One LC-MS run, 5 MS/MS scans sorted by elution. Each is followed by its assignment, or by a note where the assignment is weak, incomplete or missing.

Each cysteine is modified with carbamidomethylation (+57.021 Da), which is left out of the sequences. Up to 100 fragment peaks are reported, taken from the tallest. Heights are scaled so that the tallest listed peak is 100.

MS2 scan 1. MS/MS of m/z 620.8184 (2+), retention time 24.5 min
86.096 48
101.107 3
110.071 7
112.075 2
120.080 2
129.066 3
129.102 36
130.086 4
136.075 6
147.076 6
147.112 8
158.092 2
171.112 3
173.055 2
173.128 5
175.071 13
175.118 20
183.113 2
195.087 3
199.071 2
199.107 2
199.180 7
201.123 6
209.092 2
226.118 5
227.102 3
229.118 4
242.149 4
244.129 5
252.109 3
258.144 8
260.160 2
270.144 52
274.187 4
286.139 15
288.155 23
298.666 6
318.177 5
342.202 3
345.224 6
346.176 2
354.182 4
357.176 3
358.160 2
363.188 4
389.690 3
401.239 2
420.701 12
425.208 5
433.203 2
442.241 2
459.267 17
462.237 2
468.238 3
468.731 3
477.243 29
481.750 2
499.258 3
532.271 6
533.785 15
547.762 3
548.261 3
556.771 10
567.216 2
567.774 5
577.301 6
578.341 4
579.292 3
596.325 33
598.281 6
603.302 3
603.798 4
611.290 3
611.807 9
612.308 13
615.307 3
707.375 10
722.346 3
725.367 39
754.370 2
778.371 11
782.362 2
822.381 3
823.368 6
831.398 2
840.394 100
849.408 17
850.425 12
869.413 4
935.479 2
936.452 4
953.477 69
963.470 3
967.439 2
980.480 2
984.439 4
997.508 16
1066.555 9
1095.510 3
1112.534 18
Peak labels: none made
Best candidate: no reliable match

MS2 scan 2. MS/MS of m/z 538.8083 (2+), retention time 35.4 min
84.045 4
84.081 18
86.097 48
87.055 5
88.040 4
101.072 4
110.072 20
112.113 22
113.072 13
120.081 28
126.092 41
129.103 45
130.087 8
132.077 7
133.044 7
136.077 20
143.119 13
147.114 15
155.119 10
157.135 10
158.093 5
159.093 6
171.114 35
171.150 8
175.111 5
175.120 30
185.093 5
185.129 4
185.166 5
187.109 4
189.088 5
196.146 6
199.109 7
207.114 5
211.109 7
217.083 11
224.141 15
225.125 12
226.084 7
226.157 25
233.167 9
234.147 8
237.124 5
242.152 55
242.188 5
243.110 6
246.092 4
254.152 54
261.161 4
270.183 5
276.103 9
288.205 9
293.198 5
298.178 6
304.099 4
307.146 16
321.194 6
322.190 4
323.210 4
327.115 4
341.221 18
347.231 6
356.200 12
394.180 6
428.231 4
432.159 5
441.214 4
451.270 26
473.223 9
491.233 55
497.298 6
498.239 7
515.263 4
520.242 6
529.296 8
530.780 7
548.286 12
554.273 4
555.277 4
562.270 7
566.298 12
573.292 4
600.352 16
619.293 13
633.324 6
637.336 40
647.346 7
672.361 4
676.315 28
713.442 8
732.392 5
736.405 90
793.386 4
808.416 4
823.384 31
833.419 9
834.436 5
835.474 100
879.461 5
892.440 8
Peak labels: none made
Best candidate: no confident match

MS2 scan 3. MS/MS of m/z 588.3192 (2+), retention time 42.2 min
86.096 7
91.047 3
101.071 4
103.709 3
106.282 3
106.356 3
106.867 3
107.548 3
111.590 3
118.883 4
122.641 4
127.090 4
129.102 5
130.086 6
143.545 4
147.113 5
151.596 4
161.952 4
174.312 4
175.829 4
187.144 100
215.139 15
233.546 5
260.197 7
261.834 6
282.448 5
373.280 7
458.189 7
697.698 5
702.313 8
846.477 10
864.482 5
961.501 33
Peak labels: none made
Best candidate: none found

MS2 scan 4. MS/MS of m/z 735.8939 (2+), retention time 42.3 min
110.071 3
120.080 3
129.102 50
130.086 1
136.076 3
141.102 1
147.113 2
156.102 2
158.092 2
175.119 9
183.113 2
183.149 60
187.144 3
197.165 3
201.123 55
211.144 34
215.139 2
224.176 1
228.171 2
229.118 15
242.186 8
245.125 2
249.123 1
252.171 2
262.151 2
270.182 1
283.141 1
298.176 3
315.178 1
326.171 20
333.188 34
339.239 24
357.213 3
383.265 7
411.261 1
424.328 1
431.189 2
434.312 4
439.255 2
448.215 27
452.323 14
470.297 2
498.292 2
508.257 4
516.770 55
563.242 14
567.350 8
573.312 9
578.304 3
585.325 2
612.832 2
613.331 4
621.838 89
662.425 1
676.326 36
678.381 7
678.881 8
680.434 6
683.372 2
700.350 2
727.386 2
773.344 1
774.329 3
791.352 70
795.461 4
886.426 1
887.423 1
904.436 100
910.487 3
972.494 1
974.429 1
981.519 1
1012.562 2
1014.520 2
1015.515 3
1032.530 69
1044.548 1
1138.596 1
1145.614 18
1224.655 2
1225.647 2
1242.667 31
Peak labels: none made
Best candidate: no peptide assigned

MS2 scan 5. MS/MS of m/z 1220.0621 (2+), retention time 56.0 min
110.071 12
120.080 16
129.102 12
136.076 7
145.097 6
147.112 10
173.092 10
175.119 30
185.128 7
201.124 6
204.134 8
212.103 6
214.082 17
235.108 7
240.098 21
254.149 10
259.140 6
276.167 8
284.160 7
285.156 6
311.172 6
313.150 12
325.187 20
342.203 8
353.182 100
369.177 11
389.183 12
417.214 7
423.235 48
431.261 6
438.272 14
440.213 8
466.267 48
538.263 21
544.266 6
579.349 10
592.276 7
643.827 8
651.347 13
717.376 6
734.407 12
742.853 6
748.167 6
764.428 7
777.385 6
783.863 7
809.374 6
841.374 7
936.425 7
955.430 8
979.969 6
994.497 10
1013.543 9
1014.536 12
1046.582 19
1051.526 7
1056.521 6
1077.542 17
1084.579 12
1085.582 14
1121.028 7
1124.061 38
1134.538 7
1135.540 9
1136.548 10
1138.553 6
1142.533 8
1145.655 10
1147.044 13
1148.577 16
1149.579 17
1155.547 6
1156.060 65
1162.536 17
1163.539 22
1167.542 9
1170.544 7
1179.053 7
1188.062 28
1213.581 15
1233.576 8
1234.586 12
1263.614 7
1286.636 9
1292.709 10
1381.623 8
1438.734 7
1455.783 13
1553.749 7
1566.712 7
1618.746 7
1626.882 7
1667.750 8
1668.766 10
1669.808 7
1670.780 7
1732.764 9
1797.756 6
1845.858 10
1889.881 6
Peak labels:
353.18	b3-NH3
423.24	y3
466.27	b4-NH3
175.12	y1
1163.54	b10-NH3 isotope
240.10	b2-NH3
538.26	y4
1162.54	b10-NH3
120.08	immonium F
1147.04	y19-H2O 2+
651.35	y5
110.07	immonium H
579.35	b5-NH3
276.17	y2
1233.58	b11-NH3
342.20	int LLD
764.43	y6
259.14	y2-NH3
Best candidate: QQLLLDDSEHAM[Oxidation]M[Oxidation]MLLDFTR
Confidence: 0.35
Other possibilities: QQLLLDDSEHAMM[Oxidation]M[Oxidation]LLDFTR (prob. 0.30); QQLLLDDSEHAM[Oxidation]MM[Oxidation]LLDFTR (prob. 0.25)

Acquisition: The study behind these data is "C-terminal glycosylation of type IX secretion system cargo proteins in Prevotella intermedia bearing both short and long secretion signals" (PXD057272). The material is from Prevotella intermedia ATCC 25611 = DSM 20706. The study characterises C-terminal glycosylation and signal cleavage of type IX secretion system cargo proteins in Prevotella intermedia, which carry short or long C-terminal signal domains. Membrane and outer membrane vesicle fractions were partially deglycosylated, separated by SDS-PAGE into gel segments and analysed by LC-MS/MS; culture fluid proteins below 10 kDa were analysed to locate cleavage sites. Sample details: strain: ATCC 25611; medium: brain-heart infusion and tryptic soy broth with hemin, vitamin K and cysteine; time: 24 h growth. Cleavage enzyme: trypsin. Spectrometer: Orbitrap Fusion Lumos.